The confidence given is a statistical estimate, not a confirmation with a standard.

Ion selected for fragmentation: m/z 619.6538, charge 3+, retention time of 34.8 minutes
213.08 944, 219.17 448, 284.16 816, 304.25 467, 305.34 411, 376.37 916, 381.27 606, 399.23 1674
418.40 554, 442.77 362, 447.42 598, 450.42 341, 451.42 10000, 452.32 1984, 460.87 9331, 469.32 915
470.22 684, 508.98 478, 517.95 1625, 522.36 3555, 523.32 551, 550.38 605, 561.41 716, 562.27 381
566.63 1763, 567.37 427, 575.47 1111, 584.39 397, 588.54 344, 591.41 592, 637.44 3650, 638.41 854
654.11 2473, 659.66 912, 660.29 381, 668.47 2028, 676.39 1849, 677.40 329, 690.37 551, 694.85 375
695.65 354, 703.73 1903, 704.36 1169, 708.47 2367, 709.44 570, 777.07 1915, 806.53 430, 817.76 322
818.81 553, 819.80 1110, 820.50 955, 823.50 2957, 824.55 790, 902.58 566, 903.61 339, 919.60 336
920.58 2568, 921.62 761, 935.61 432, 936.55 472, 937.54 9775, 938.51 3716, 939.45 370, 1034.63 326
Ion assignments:
y(1) 451.42
y(2) 522.36
y(3) 637.44
y(4) 708.47
y(6) 920.58
y(6)++ 460.87
y(8)++ 591.41
b(1) 376.37
b(2) 447.42
b(3) 561.41
b(4) 676.39
b(6) 937.54
b(6)++ 469.32
b(8)++ 575.47
b(10)++ 668.47
b(11)++ 703.73
y(6)-H2O 902.58
b(8)-H2O++ 566.63
b(10)-H2O++ 659.66
b(11)-H2O++ 694.85
y(7)++ or b(7)++ 517.95
y(5) or b(5) 823.50
y(1) iso1 452.32
y(2) iso1 523.32
y(3) iso1 638.41
b(4) iso1 677.40
y(4) iso1 709.44
y(6)-H2O iso1 903.61
y(6) iso1 921.62
b(6) iso1 938.51
First choice: [iTRAQ8plex]-AANDFNPDADAK[iTRAQ8plex]
How sure: 0.90
Mods: an iTRAQ 8-plex tag on the N-terminus and an iTRAQ 8-plex tag on K12
Elemental formula: C66[13C]14H125N21[15N]2O27
Calculated mass: 1855.9526 Da
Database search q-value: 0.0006
Measured neutral mass: 1855.940 Da

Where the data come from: Sample from Rattus rattus. Protease: trypsin. The instrument was LTQ Orbitrap Velos, and the fragmentation method was CID. Expect fragment mass errors of up to 0.5 m/z.